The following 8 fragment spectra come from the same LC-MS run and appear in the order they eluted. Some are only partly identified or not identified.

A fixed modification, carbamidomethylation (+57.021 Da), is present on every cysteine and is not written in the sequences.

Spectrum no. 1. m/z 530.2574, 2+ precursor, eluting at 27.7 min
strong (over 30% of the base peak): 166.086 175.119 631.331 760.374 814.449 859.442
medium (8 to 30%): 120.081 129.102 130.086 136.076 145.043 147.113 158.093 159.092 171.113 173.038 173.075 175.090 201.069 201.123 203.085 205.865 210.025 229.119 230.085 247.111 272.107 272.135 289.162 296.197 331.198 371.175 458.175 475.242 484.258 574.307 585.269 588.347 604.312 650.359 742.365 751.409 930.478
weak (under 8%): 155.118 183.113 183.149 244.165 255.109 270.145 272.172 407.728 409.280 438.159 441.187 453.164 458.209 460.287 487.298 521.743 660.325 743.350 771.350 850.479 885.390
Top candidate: unassigned

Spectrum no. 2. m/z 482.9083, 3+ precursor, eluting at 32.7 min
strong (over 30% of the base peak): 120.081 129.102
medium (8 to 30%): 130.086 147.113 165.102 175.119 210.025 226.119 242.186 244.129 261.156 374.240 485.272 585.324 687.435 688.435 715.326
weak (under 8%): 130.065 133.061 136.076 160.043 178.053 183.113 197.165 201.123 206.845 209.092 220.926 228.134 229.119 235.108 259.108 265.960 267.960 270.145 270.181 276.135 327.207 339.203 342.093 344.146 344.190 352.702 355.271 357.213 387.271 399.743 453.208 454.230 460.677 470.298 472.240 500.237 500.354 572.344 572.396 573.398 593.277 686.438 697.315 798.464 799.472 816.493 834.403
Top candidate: LKIDDFN(-nh3)DELNK
Estimated confidence: 70%
Peak assignments: 147.113: y(1); 261.156: y(2); 374.240: y(3); 715.326: y(6); 242.186: b(2); 355.271: b(3); 470.298: b(4); 585.324: b(5); 129.102: y(1)-H2O; 130.086: y(1)-NH3; 244.129: y(2)-NH3; 357.213: y(3)-NH3; 485.272: y(4)-H2O; 697.315: y(6)-H2O; 201.123: int(ID-CO); 228.134: int(LN); 229.119: int(ID); 342.093: int(N(-nh3)DE); 344.146: int(IDD); 472.240: int(KIDD); 120.081: immonium F

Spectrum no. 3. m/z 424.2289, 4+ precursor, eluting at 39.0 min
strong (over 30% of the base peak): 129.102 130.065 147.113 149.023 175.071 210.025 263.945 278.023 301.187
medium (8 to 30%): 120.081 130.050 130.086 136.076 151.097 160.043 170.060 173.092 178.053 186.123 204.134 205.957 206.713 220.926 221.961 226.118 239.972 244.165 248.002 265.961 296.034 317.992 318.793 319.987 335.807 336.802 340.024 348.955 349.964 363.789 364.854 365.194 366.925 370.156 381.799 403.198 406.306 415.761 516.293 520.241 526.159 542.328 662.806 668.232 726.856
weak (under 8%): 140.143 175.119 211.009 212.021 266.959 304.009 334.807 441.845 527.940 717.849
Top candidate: LKPQYLEELPGQLK, carrying a potassium ion in place of a proton (+37.956 Da) at an undetermined site
Estimated confidence: 40%
Peak assignments: 147.113: y(1); 542.328: y(5); 726.856: y(12)^2; 520.241: b(8)^2; 717.849: b(12)^2; 129.102: y(1)-H2O; 130.086: y(1)-NH3; 403.198: y(7)-NH3^2; 136.076: immonium Y

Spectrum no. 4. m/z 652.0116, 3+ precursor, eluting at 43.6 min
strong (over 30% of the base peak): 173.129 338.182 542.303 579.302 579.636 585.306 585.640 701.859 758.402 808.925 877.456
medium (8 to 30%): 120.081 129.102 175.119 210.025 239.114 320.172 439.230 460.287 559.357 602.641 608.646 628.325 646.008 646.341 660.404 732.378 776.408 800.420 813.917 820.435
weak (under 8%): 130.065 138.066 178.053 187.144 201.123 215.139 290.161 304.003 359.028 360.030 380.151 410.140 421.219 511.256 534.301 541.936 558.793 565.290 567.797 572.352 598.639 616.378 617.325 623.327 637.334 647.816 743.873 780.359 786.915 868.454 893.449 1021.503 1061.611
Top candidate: SLHTLFGDKLCTVATLR, carrying a sodium ion in place of a proton (+21.982 Da) at an undetermined site
Estimated confidence: 90%
Peak assignments: 175.119: y(1); 460.287: y(4); 559.357: y(5); 660.404: y(6); 820.435: y(7); 1061.611: y(9); 628.325: y(11)^2; 701.859: y(12)^2; 758.402: y(13)^2; 808.925: y(14)^2; 877.456: y(15)^2; 585.306: y(15)^3; 201.123: b(2); 338.182: b(3); 439.230: b(4); 1021.503: b(9); 511.256: b(9)^2; 567.797: b(10)^2; 647.816: b(11)^2; 868.454: y(15)-H2O^2; 320.172: b(3)-H2O; 421.219: b(4)-H2O; 534.301: b(5)-H2O; 558.793: b(10)-H2O^2; 173.129: a(2); 646.008: parent-H2O^3; 646.341: parent-NH3^3; 187.144: int(TL-CO); 215.139: int(TL); 239.114: int(HT); 120.081: immonium F; 585.640: y(15)^3 iso1

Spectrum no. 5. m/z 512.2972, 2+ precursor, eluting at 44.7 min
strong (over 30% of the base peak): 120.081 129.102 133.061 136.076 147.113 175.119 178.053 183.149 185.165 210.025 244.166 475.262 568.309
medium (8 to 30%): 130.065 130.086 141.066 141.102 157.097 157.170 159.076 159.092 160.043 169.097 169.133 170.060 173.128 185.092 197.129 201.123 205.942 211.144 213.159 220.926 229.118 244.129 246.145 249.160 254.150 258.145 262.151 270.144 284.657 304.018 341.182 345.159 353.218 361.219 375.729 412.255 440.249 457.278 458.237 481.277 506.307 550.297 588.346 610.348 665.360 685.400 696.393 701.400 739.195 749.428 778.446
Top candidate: SPVGVQPILN
Estimated confidence: 99%
Share of listed intensity explained: 28%
Residues the ladder does not order: S1-P2, V3-G4
Peak assignments: 133.061: y(1); 246.145: y(2); 185.092: b(2); 341.182: b(4); 440.249: b(5); 568.309: b(6); 665.360: b(7); 778.446: b(8); 229.118: y(2)-NH3; 550.297: b(6)-H2O; 157.097: a(2); 412.255: a(5); 254.150: int(PVG); 353.218: int(PVGV); 481.277: int(PVGVQ)

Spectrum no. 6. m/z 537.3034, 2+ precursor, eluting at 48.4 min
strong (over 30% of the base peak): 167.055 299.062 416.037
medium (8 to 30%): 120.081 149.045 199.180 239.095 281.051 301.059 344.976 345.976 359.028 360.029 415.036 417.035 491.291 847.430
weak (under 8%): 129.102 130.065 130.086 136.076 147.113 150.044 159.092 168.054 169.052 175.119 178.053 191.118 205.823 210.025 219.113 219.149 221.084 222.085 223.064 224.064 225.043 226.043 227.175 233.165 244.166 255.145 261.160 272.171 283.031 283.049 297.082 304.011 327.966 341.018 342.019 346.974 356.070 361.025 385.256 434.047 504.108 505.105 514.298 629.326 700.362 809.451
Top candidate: LIFADELPR
Estimated confidence: 98%
Share of listed intensity explained: 18%
Residues the ladder does not order: none
Peak assignments: 175.119: y(1); 272.171: y(2); 385.256: y(3); 514.298: y(4); 629.326: y(5); 700.362: y(6); 847.430: y(7); 227.175: b(2); 255.145: y(2)-NH3; 199.180: a(2); 120.081: immonium F

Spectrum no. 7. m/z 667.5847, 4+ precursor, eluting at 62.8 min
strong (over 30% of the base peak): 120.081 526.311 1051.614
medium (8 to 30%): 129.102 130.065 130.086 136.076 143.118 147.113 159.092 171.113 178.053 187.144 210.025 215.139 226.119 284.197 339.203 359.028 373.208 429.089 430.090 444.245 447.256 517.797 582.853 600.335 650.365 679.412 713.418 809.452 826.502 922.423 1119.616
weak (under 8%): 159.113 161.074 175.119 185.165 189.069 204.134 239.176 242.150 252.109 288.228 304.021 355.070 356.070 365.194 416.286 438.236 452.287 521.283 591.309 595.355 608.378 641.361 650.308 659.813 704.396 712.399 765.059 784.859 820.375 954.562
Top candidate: GMSVSDLADKLSTDDLNSLIAHAHR with an M+1 precursor
Estimated confidence: 25%
Competing matches: GMSVSDLADKLSTDDLN(deam)SLIAHAHR, probability 10%
Peak assignments (top candidate): 175.119: y(1); 591.309: y(5); 704.396: y(6); 189.069: b(2); 444.245: y(8)-NH3^2; 161.074: a(2)

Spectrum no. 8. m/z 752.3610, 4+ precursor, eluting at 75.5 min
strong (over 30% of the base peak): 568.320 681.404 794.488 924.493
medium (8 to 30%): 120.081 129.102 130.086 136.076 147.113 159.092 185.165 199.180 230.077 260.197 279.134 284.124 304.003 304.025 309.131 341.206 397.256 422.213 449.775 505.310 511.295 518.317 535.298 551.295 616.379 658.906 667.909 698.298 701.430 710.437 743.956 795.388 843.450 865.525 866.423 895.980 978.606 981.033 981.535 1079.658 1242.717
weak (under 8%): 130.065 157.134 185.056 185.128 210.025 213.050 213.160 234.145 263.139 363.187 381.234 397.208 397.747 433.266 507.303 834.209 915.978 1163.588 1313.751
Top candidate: DNSSTFELVLGPDQHAYTLALLGNHLK with an iron(III) ion in place of three protons (+52.911 Da) (unlocalised)
Estimated confidence: 90%
Peak assignments: 147.113: y(1); 260.197: y(2); 397.256: y(3); 511.295: y(4); 568.320: y(5); 681.404: y(6); 341.206: y(6)^2; 794.488: y(7); 397.747: y(7)^2; 865.525: y(8); 433.266: y(8)^2; 978.606: y(9); 1079.658: y(10); 1242.717: y(11); 1313.751: y(12); 895.980: y(16)^2; 924.493: y(17)^2; 981.033: y(18)^2; 230.077: b(2); 834.209: b(7); 129.102: y(1)-H2O; 130.086: y(1)-NH3; 551.295: y(5)-NH3; 915.978: y(17)-NH3^2; 213.050: b(2)-NH3; 157.134: int(LA-CO); 185.128: int(LA); 185.165: int(LV-CO); 213.160: int(LV); 309.131: int(GNH); 422.213: int(LGNH); 120.081: immonium F; 136.076: immonium Y; 981.535: y(18)^2 iso1

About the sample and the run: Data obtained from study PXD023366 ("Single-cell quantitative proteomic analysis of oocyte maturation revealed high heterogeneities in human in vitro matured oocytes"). Taxon: Homo sapiens. Conditions of this sample: material: oocyte (single cell); time: metaphase II; treatment: in vivo maturation. The proteins were cleaved with trypsin. The measurements used Q Exactive HF as the mass spectrometer and HCD for fragmentation.